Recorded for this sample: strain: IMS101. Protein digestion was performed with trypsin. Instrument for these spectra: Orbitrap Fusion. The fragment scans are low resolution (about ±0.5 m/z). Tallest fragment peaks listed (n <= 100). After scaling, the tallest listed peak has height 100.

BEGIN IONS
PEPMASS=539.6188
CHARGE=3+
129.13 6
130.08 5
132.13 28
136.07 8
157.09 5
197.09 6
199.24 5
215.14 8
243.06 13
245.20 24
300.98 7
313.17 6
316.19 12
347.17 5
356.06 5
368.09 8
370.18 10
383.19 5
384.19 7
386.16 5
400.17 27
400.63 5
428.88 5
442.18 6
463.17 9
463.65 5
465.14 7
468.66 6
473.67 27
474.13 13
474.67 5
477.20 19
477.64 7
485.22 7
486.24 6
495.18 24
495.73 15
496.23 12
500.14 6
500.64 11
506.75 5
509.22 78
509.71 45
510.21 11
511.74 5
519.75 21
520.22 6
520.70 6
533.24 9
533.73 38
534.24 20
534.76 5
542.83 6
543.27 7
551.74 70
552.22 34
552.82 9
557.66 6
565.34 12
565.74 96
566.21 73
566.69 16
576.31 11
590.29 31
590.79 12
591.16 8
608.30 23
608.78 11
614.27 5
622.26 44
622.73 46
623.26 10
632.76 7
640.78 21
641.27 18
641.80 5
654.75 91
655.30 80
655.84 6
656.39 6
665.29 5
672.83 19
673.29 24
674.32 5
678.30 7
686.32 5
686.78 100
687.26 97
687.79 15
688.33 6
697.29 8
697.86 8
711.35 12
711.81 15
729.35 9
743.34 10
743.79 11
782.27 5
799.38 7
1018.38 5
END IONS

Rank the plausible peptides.
RRGDNAEM[Oxidation]AIIELI
Confidence: near certain, 99%

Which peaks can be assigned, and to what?
129.13 a1, 132.13 y1, 243.06 b4++, 245.20 y2, 313.17 b2, 370.18 b3, 400.17 b7++, 473.67 b8++, 485.22 b4, 509.22 b9++, 533.73 precursor-H2O+++, 565.74 b10++, 622.73 b11++, 686.78 b12++, 743.79 b13++, 799.38 b7

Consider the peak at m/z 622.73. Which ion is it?
m/z 622.73 is assigned as b11++, that is, the first 11 residues (RRGDNAEMAII), charge 2+.

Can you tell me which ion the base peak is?
Ion: b12++. m/z: 686.78. Corresponds to the first 12 residues (RRGDNAEMAIIE), charge 2+.

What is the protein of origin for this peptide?
Large ribosomal subunit protein bL17 (rplQ, Q110D2), residues 103 to 116.

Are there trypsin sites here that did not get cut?
After R1 and R2; 2 in total.